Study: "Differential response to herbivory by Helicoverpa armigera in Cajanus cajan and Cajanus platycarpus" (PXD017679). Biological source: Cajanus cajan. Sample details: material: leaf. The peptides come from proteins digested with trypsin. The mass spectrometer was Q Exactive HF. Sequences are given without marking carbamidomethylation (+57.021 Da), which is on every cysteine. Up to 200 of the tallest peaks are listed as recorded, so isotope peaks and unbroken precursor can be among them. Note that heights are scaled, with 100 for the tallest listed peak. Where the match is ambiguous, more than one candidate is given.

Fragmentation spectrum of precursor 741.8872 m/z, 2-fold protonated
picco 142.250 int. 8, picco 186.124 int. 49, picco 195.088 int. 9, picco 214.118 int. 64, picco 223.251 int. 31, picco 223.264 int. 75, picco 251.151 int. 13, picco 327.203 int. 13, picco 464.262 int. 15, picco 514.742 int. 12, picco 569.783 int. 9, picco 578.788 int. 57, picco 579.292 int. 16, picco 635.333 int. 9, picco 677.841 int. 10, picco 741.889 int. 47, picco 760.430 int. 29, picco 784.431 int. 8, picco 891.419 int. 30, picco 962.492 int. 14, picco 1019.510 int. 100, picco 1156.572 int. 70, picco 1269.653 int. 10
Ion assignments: y7 = 760.430; y9 = 962.492; y10 = 1019.510; y11 = 1156.572; y11^2+ = 578.788; y12 = 1269.653; y12^2+ = 635.333; b2 = 214.118; b3 = 327.203; b4 = 464.262; y11-H2O^2+ = 569.783; a2 = 186.124; precursor^2+ = 741.889; HG internal = 195.088; IH internal = 251.151; y11^2+ isotope = 579.292
Possible sequences:
1) NVIHGSDAVESARK (confidence 0.90)
Chemical formula: C61H103N21O22; Monoisotopic mass: 1481.7587 Da; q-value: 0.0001; Measured neutral mass: 1481.760 Da